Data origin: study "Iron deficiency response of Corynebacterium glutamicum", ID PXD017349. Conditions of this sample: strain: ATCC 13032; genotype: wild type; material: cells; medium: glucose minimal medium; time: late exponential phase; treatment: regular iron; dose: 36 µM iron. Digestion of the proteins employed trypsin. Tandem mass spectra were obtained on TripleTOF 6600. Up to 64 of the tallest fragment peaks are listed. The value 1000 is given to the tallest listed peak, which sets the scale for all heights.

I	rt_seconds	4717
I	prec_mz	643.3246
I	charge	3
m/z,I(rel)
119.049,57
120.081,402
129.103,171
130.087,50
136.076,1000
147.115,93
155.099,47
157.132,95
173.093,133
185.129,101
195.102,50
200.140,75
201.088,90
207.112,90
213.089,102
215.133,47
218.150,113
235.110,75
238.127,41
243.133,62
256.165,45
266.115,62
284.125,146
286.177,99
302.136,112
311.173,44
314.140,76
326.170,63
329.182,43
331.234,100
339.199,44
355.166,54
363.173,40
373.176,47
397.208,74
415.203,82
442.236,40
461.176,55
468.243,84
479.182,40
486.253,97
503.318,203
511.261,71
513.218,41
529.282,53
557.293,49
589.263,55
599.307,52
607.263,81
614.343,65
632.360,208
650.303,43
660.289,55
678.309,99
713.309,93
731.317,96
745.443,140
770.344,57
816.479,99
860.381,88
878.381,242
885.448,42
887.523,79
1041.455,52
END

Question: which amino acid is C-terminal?
Lysine [K].

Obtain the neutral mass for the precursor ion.
1926.952 Da, which is the difference m/z − 1.00728 multiplied by 3.

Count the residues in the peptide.
18 residues.

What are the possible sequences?
AEAKEDSFYAALETALAK
Probability correct: 99%

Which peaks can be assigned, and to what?
y1 (147.115) | y2 (218.150) | y3 (331.234) | y5 (503.318) | y6 (632.360) | y7 (745.443) | y8 (816.479) | y9 (887.523) | b2 (201.088) | b7 (731.317) | b8 (878.381) | b9 (1041.455) | y1-18 (129.103) | y1-17 (130.087) | y2-18 (200.140) | y6-18 (614.343) | b5-18 (511.261) | b6-17^2+ (314.140) | b7-18 (713.309) | b8-18 (860.381) | a2 (173.093) | int(AL-28) (157.132) | int(AL) (185.129) | int(SF-28) (207.112) | int(SF) (235.110) | int(LE) (243.133) | int(AAL) (256.165) | int(ETA-18) (284.125) | int(TAL) (286.177) | int(ETA) (302.136) | int(EAK-18) (311.173) | int(EAK) (329.182) | immonium F (120.081) | immonium Y (136.076)

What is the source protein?
Ribosome hibernation promoting factor (hpf, Q8NSB7), residues 82 to 99.

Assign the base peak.
m/z 136.076, ion immonium Y, the immonium ion of tyrosine.

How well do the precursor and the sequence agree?
Referenced to the computed m/z of 643.3264, the error is -2.9 ppm.

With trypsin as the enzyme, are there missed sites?
Yes; the enzyme missed 1, after K4.